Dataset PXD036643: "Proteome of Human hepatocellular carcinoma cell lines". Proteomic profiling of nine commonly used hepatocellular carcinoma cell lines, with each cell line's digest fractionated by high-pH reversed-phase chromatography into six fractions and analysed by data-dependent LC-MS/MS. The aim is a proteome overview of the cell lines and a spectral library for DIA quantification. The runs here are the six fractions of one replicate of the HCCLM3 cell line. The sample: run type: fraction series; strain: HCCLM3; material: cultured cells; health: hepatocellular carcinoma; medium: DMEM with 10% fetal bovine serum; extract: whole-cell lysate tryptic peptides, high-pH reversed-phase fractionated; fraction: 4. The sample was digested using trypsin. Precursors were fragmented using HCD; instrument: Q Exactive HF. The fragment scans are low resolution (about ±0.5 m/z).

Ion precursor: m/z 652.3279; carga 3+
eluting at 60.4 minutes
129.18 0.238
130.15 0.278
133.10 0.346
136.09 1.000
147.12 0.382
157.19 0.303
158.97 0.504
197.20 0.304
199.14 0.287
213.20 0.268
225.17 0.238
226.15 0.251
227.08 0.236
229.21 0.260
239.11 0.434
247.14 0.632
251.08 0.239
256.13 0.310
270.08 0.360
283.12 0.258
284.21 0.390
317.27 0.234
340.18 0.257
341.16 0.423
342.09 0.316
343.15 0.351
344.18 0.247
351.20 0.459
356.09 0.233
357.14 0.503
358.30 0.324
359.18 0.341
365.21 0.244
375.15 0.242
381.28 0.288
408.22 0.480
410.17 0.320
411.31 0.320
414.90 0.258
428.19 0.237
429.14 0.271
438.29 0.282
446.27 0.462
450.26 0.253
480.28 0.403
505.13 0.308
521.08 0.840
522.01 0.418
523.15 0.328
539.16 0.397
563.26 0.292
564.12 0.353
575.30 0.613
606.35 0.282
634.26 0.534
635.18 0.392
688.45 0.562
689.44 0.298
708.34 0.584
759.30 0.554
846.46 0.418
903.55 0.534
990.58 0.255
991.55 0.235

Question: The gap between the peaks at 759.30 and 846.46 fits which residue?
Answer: Measured gap 87.16 versus residue mass 87.03: a match to serine (S).

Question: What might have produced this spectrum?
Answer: {"WPPPTELGSSGSALEEGIK": "very high"}

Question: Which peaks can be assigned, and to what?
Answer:
575.30: y5
708.34: b6
688.45: y6
759.30: y7
634.26: b13++
903.55: y9
446.27: y4
846.46: y8
539.16: y11++
284.21: b2
147.12: y1
256.13: a2
689.44: y6 13C
381.28: b3
429.14: y4-NH3
990.58: y10
450.26: a4
129.18: y1-H2O
428.19: y4-H2O
317.27: y3